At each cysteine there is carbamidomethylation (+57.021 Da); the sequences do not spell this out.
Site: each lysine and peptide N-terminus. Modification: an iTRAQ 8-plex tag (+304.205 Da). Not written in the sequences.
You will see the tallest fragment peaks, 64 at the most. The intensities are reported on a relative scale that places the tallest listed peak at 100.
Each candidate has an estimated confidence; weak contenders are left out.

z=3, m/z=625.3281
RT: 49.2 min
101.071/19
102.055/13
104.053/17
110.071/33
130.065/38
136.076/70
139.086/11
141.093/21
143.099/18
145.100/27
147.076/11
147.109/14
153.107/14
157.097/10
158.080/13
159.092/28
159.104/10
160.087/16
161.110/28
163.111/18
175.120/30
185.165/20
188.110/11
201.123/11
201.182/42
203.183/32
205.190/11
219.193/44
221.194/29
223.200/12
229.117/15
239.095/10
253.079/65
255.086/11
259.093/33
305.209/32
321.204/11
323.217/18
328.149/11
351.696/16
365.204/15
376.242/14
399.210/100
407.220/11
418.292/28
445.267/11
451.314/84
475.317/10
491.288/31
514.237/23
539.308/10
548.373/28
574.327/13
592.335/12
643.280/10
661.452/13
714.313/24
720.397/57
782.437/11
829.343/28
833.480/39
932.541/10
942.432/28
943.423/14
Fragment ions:
175.120: y1
399.210: y3
514.237: y4
643.280: y5
714.313: y6
829.343: y7
942.432: y8
491.288: b1
592.335: b2
720.397: b3
833.480: b4
932.541: b5
574.327: b2-H2O
101.071: imm(Q)
102.055: imm(E)
110.071: imm(H)
159.092: imm(W)
Proposed peptide: WTQLVLDAEN(deam)HSR (0.99)
Order taken from the database: H11-S12

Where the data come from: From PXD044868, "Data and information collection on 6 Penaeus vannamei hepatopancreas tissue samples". Sample organism: Penaeus vannamei. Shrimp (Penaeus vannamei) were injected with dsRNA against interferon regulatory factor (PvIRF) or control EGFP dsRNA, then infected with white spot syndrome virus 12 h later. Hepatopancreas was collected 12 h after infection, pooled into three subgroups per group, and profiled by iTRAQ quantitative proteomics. The digestion used trypsin. Data acquired on Q Exactive HF.